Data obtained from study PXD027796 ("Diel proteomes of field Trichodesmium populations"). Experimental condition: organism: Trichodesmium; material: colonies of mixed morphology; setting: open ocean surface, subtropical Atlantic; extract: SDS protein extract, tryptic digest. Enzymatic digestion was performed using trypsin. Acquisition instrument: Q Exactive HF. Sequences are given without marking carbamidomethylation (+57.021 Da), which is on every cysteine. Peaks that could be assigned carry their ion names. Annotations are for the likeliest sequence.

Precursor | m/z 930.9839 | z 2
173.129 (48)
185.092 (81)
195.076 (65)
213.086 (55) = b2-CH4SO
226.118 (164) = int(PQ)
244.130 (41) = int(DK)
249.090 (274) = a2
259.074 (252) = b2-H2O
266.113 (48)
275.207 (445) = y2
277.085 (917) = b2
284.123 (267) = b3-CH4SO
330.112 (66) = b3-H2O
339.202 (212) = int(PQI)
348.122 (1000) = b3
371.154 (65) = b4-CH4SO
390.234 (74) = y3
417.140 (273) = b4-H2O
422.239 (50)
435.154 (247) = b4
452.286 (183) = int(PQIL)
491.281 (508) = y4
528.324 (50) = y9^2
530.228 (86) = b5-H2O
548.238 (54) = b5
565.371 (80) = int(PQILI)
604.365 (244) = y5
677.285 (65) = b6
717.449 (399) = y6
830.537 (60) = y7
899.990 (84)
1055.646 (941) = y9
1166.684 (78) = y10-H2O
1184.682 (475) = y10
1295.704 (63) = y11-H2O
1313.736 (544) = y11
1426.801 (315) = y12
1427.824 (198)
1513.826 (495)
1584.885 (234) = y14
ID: M(ox)EASLEEPQILITDKK
Confidence: 99%
Calculated monoisotopic mass: 1859.9550 Da
Matched intensity: 89%
Cleavages seen: 12 of 15
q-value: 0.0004
Observed mass: 1859.953 Da